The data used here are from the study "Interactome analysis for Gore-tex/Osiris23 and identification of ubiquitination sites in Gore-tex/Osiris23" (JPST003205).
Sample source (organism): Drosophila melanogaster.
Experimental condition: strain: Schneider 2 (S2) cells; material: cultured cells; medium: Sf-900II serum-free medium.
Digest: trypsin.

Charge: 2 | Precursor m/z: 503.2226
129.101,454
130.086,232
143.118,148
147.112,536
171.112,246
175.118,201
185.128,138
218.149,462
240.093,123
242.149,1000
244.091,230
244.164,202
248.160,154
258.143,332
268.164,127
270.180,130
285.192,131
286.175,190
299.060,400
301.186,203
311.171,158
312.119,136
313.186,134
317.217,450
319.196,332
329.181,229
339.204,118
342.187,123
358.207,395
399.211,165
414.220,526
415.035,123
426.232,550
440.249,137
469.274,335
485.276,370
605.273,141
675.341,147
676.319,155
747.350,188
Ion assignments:
ion	m/z
y1-H2O	129.101
y1-NH3	130.086
y1	147.112
y2	218.149
b3-H2O	312.119
y3-H2O	329.181
y5	605.273
y6	676.319
y7	747.350
Best match: EEAAEEEAK (prob. 99%)
Mods: none
Elemental formula: C40H64N10O20
Calculated mass: 1004.4298 Da
Precursor mass error: +0.8 ppm
Cleavages seen: 5 of 8
Stretches of unproven order: none